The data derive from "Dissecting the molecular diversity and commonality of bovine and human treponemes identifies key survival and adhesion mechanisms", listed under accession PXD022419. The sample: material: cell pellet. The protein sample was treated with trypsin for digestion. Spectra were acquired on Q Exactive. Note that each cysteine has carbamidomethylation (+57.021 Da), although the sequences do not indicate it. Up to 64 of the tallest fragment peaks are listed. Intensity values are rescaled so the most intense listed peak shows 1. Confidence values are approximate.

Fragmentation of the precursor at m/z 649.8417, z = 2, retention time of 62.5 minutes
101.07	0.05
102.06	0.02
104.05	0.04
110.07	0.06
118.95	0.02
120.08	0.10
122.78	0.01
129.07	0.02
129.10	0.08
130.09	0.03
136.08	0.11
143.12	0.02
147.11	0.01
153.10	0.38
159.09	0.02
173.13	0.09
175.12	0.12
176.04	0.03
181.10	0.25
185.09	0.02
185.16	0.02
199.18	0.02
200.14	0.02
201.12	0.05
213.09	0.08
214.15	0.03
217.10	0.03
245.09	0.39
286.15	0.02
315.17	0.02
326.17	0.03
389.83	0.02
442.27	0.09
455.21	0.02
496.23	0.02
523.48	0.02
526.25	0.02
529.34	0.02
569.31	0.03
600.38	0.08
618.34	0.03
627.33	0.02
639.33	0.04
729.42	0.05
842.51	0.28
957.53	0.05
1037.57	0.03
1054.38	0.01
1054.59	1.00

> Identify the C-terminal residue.
Arginine, written R.

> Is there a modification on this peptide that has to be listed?
Yes. What should be reported: oxidation on M2.

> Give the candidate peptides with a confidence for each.
PM[Oxidation]PDLEALLQR
Confidence: 0.99

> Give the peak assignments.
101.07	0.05 Imm-Q
102.06	0.02 Imm-E
104.05	0.04 Imm-M
110.07	0.06 unassigned
118.95	0.02 unassigned
120.08	0.10 unassigned
122.78	0.01 unassigned
129.07	0.02 unassigned
129.10	0.08 unassigned
130.09	0.03 unassigned
136.08	0.11 unassigned
143.12	0.02 unassigned
147.11	0.01 unassigned
153.10	0.38 unassigned
159.09	0.02 unassigned
173.13	0.09 unassigned
175.12	0.12 y1
176.04	0.03 unassigned
181.10	0.25 b2-CH4SO
185.09	0.02 internal PD-CO
185.16	0.02 unassigned
199.18	0.02 unassigned
200.14	0.02 unassigned
201.12	0.05 unassigned
213.09	0.08 internal PD
214.15	0.03 unassigned
217.10	0.03 a2
245.09	0.39 b2
286.15	0.02 y2-NH3
315.17	0.02 unassigned
326.17	0.03 internal PDL
389.83	0.02 unassigned
442.27	0.09 unassigned
455.21	0.02 internal PDLE
496.23	0.02 unassigned
523.48	0.02 unassigned
526.25	0.02 internal PDLEA
529.34	0.02 y4
569.31	0.03 unassigned
600.38	0.08 y5
618.34	0.03 unassigned
627.33	0.02 unassigned
639.33	0.04 internal PDLEAL
729.42	0.05 y6
842.51	0.28 y7
957.53	0.05 y8
1037.57	0.03 y9-NH3
1054.38	0.01 unassigned
1054.59	1.00 y9